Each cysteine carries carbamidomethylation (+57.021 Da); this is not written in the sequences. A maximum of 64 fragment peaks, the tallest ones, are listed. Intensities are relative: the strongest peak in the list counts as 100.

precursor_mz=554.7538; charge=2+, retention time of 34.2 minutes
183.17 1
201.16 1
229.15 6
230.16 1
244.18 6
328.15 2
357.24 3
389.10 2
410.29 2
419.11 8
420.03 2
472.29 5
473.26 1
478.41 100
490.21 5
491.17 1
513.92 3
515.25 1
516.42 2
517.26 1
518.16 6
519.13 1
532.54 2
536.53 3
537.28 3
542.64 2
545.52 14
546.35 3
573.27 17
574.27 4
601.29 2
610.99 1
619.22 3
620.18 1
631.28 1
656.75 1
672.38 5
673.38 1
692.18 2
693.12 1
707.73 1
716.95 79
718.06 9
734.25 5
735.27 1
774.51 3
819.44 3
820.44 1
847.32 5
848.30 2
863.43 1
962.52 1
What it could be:
1) ECM[Oxidation]VTDLPK, probability 99%
Mods: oxidation on M3
Molecular formula: C45H77N11O17S2
Error: -0.9 ppm
Explained intensity: 30%
Cleavages seen: 7 of 8
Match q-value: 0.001
From protein: Chaperonin GroEL (groEL, P0A6F7)
Position in protein: 518-526
Precursor neutral mass: 1107.493 Da
Specificity: one end was not made by the enzyme
Annotation: 573.27 (y5); 545.52 (parent-H2O^2); 419.11 (b3-H2O); 518.16 (b4-H2O); 244.18 (y2); 847.32 (b7-H2O); 490.21 (y8^2); 734.25 (b6-H2O); 672.38 (y6); 472.29 (y4); 574.27 (y5 M+1); 619.22 (b5-H2O); 819.44 (y7); 357.24 (y3); 420.03 (b3-H2O M+1); 848.30 (b7-H2O M+1); 820.44 (y7 M+1); 735.27 (b6-H2O M+1); 519.13 (b4-H2O M+1); 473.26 (y4 M+1); 673.38 (y6 M+1); 620.18 (b5-H2O M+1)

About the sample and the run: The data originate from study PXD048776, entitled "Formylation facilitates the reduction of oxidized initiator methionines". Source species: Escherichia coli. The study asks how formylation or acetylation of initiator methionines affects their oxidation and their enzymatic reduction by methionine sulfoxide reductases. These two runs appear to be in vitro assays of a formylated MobB N-terminal substrate reduced by MsrA or by MsrB. Peptides were generated by digestion with trypsin. Fragment ions were generated by CID. Expect fragment mass errors of up to 0.5 m/z.